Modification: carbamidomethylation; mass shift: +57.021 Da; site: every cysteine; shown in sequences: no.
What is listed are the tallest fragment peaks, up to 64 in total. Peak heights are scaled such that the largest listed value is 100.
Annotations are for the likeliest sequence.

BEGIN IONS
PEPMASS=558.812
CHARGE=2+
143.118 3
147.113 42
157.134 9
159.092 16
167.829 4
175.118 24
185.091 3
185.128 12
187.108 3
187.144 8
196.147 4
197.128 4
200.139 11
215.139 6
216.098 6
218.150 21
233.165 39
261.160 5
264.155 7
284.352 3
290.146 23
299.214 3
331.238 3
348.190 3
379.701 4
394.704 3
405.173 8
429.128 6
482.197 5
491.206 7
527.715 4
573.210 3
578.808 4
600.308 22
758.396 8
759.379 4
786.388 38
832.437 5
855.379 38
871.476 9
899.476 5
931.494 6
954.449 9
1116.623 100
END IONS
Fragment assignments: 147.113 -> y1, 159.092 -> imm. W, 200.139 -> y2-H2O, 218.150 -> y2, 331.238 -> y3, 600.308 -> b5, 758.396 -> a6, 786.388 -> b6, 871.476 -> a7, 899.476 -> b7, 1116.623 -> precursor
Top hit: RISENWIAK [very likely, 95%]
Modifications: none; Calculated mass: 1115.6087 Da; Explained intensity: 50%; Protein match: ATPase morc-1 (morc-1, Q23243); Residues: 264-272; Neutral mass: 1115.609 Da; Order not shown by the fragments: R1-N5

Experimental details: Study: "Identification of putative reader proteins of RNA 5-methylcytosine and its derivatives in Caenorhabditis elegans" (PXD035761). The sample derives from Caenorhabditis elegans. Experimental condition: material: whole worm lysate, RNA bait pulldown; time: gravid adult; medium: NGM plates with E. coli HB101. Protease used: trypsin. The instrument used was Q Exactive. Multiply charged fragments may be listed at their singly charged m/z, since the data were charge-deconvoluted.